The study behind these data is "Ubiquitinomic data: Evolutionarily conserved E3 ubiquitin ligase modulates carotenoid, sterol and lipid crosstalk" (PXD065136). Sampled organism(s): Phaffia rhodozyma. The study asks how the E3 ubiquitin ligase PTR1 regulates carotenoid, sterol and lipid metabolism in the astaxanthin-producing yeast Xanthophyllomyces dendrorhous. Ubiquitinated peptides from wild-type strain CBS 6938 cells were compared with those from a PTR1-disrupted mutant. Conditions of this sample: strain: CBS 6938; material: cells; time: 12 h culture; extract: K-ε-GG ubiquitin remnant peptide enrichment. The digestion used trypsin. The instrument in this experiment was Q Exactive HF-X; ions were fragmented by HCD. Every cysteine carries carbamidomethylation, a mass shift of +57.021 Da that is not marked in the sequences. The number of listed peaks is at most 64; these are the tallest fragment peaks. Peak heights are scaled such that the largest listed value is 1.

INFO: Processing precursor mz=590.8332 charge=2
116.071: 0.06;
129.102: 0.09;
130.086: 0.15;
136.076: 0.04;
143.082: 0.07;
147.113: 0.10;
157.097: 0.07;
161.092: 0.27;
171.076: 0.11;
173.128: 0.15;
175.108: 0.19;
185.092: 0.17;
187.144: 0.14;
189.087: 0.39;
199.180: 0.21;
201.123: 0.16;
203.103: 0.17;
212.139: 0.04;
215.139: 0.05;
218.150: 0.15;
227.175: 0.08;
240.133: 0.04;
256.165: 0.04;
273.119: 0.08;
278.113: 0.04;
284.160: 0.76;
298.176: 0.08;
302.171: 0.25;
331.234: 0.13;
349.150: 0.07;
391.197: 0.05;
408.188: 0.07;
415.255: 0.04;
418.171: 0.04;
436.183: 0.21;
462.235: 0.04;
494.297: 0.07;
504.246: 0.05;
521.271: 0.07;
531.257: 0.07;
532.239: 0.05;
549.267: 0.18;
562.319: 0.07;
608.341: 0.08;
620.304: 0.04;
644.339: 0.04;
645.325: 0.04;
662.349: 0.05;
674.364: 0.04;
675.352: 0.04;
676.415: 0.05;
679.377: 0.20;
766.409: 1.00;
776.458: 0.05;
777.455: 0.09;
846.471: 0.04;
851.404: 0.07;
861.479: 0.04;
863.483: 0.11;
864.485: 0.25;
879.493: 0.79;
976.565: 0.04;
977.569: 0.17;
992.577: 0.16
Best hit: TSILSANYIAK
Estimated confidence: 0.99
Formula: C53H89N13O17 | Theoretical neutral mass: 1179.6499 Da | Error: +1.6 ppm | Backbone bonds with an ion: 9 of 10 | From protein: Glycine cleavage system P protein (A0A0F7SPZ1) | Protein positions: 861-871 | Organism: Phaffia rhodozyma | Stretches of unproven order: T1-S2
Assignments:
116.071: 0.06 (n/a);
129.102: 0.09 (y1-H2O);
130.086: 0.15 (y1-NH3);
136.076: 0.04 (Y immonium);
143.082: 0.07 (n/a);
147.113: 0.10 (y1);
157.097: 0.07 (n/a);
161.092: 0.27 (a2);
171.076: 0.11 (b2-H2O);
173.128: 0.15 (n/a);
175.108: 0.19 (n/a);
185.092: 0.17 (n/a);
187.144: 0.14 (n/a);
189.087: 0.39 (b2);
199.180: 0.21 (int IL-CO);
201.123: 0.16 (y2-NH3);
203.103: 0.17 (n/a);
212.139: 0.04 (n/a);
215.139: 0.05 (n/a);
218.150: 0.15 (y2);
227.175: 0.08 (int IL);
240.133: 0.04 (n/a);
256.165: 0.04 (n/a);
273.119: 0.08 (int SAN);
278.113: 0.04 (int NY);
284.160: 0.76 (b3-H2O);
298.176: 0.08 (n/a);
302.171: 0.25 (b3);
331.234: 0.13 (y3);
349.150: 0.07 (int ANY);
391.197: 0.05 (int NYI);
408.188: 0.07 (n/a);
415.255: 0.04 (b4);
418.171: 0.04 (n/a);
436.183: 0.21 (int SANY);
462.235: 0.04 (int ANYI);
494.297: 0.07 (y4);
504.246: 0.05 (n/a);
521.271: 0.07 (n/a);
531.257: 0.07 (n/a);
532.239: 0.05 (n/a);
549.267: 0.18 (n/a);
562.319: 0.07 (n/a);
608.341: 0.08 (y5);
620.304: 0.04 (n/a);
644.339: 0.04 (n/a);
645.325: 0.04 (n/a);
662.349: 0.05 (y6-NH3);
674.364: 0.04 (n/a);
675.352: 0.04 (n/a);
676.415: 0.05 (n/a);
679.377: 0.20 (y6);
766.409: 1.00 (y7);
776.458: 0.05 (n/a);
777.455: 0.09 (n/a);
846.471: 0.04 (n/a);
851.404: 0.07 (n/a);
861.479: 0.04 (y8-H2O);
863.483: 0.11 (n/a);
864.485: 0.25 (n/a);
879.493: 0.79 (y8);
976.565: 0.04 (n/a);
977.569: 0.17 (n/a);
992.577: 0.16 (y9)